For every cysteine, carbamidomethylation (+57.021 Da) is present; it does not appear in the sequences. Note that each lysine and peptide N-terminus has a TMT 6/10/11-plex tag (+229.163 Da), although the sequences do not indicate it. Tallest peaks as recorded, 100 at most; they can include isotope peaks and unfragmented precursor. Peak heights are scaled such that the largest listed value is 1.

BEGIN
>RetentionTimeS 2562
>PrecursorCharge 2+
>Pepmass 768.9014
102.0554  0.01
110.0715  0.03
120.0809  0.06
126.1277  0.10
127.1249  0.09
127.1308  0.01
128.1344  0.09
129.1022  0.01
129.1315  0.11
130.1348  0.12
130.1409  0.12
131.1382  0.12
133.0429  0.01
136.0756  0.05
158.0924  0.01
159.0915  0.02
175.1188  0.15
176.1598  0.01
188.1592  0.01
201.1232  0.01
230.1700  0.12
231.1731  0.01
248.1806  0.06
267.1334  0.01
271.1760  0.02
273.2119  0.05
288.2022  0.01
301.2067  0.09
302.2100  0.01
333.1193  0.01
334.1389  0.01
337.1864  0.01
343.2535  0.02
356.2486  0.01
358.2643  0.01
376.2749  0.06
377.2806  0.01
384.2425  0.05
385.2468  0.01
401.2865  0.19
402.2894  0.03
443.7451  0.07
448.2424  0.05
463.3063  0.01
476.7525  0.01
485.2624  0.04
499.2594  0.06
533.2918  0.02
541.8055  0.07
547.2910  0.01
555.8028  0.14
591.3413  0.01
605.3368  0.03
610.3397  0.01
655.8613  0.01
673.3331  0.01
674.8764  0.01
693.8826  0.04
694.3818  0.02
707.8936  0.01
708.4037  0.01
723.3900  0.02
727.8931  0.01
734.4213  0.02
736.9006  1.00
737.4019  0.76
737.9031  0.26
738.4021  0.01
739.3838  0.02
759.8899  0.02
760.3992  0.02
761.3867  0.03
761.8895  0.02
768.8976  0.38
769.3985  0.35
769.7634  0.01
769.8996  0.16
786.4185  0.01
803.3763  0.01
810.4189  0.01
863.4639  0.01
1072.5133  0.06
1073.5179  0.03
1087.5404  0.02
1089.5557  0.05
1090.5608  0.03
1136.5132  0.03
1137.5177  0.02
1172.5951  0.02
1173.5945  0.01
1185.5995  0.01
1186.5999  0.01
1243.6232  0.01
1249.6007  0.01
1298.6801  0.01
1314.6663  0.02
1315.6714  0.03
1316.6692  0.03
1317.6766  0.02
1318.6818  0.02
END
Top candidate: AM[Oxidation]PEEFADLIR
Assignment confidence: confident, 99%
Close rivals: none in contention
Mods: oxidation on M2
Error: +1.7 ppm
Explained intensity: 81%
Bonds covered: 7 of 10
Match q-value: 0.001
Organism: Oceanidesulfovibrio marinus
Measured neutral mass: 1535.788 Da
Cleavage: one end was not made by the enzyme
Assignments: 102.0554 -> Imm-E; 120.0809 -> Imm-F; 126.1277 -> reporter ion; 127.1249 -> reporter ion; 127.1308 -> reporter ion; 128.1344 -> reporter ion; 129.1315 -> reporter ion; 130.1348 -> reporter ion; 130.1409 -> reporter ion; 131.1382 -> reporter ion; 158.0924 -> y1-17; 175.1188 -> y1; 230.1700 -> cleaved tag; 231.1731 -> cleaved tag isotope; 271.1760 -> y2-17; 273.2119 -> a1; 288.2022 -> y2; 301.2067 -> b1; 302.2100 -> b1 isotope; 334.1389 -> FAD internal; 384.2425 -> b2-64; 385.2468 -> b2-64 isotope; 401.2865 -> y3; 402.2894 -> y3 isotope; 448.2424 -> b2; 610.3397 -> b4-64; 734.4213 -> y6; 736.9006 -> precursor-64(2+); 737.4019 -> precursor-64(2+) isotope; 737.9031 -> precursor-64(2+) 2nd isotope; 738.4021 -> precursor-64(2+) 3rd isotope; 739.3838 -> b5-64; 759.8899 -> precursor-18(2+); 768.8976 -> precursor(2+); 769.3985 -> precursor(2+) isotope; 769.8996 -> precursor(2+) 2nd isotope; 803.3763 -> b5; 863.4639 -> y7; 1072.5133 -> b8-64; 1073.5179 -> b8-64 isotope; 1089.5557 -> y9; 1090.5608 -> y9 isotope; 1136.5132 -> b8; 1137.5177 -> b8 isotope; 1172.5951 -> y10-64; 1173.5945 -> y10-64 isotope; 1185.5995 -> b9-64; 1186.5999 -> b9-64 isotope; 1249.6007 -> b9; 1298.6801 -> b10-64

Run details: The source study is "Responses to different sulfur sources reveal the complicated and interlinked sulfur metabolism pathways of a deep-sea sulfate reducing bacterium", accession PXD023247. This one is from Oceanidesulfovibrio marinus. Conditions of this sample: run type: fraction series; strain: CS1; material: cells. Enzyme used for proteolysis: trypsin. Acquisition: HCD on Q Exactive Plus.